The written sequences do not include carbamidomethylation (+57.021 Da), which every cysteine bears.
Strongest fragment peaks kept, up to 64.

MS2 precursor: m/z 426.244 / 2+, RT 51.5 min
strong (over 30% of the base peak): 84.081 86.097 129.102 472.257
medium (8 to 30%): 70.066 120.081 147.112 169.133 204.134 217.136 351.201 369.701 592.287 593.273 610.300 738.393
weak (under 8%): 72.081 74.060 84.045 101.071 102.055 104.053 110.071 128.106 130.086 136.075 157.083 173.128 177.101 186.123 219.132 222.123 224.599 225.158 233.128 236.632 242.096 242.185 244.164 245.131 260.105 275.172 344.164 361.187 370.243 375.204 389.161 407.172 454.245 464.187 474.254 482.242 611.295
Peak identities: 147.112 y1 +K, 204.134 y2 +G, 351.201 y3 +F, 482.242 y4 +M, 610.300 y5 +Q, 738.393 y6 +K, 369.701 y6++, 242.185 b2 +LK, 370.243 b3 +Q, 129.102 y1-H2O, 130.086 y1-NH3, 186.123 y2-H2O, 593.273 y5-NH3, 361.187 y6-NH3++, 225.158 b2-NH3, 407.172 internal QMF, 84.045 imm. Q-NH3, 84.081 imm. K-NH3, 86.097 imm. L/I, 101.071 imm. Q, 104.053 imm. M, 120.081 imm. F
First choice: LKQMFGK, probability 99%
Modifications: none | Calculated monoisotopic mass: 850.4735 Da | Intensity explained: 64% | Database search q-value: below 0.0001 | Observed mass: 850.473 Da

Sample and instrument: The study's record names Macaca mulatta and Rattus norvegicus. The proteins had been digested by trypsin. MS/MS acquired on Q Exactive.